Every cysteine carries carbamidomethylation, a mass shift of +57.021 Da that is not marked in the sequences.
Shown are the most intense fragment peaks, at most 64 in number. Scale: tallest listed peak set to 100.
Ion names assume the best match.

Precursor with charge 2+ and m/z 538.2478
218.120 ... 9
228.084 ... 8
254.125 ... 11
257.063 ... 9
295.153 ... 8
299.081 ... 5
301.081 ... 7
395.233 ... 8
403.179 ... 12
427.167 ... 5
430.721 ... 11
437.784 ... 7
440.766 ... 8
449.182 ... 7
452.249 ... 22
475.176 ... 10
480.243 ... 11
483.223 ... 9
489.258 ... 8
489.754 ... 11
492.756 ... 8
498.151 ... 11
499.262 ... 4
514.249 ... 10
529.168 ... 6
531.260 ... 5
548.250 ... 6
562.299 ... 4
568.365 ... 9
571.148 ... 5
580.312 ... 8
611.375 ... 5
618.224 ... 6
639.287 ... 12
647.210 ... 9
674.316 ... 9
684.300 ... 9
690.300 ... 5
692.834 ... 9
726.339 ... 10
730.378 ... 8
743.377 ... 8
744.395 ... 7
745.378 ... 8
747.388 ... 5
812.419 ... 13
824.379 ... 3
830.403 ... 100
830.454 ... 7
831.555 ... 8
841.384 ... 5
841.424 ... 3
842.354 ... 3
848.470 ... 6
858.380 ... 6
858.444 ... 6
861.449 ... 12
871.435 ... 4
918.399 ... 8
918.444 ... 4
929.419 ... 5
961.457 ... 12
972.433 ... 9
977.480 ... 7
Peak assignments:
- y4-NH3++, 218.120
- b2-H2O, 228.084
- y3, 395.233
- y4, 452.249
- y5-H2O, 562.299
- y5, 580.312
- y6-NH3, 726.339
- y6, 743.377
- y7, 830.403
- y8, 961.457
Suggested sequence: NMSYQGFTK [99%]
Molecular formula: C47H70N12O15S; Matched intensity: 32%; Source protein: Leucine--tRNA ligase, cytoplasmic (LARS1, Q9P2J5); Position in protein: 333-341; Precursor neutral mass: 1074.481 Da; Order not shown by the fragments: F7-K9

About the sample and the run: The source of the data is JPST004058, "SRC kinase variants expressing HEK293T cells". Organism: Homo sapiens. Sample details: strain: HEK293T; material: cell lysate; extract: TiO2 phosphopeptide enrichment. Cleavage enzyme: trypsin.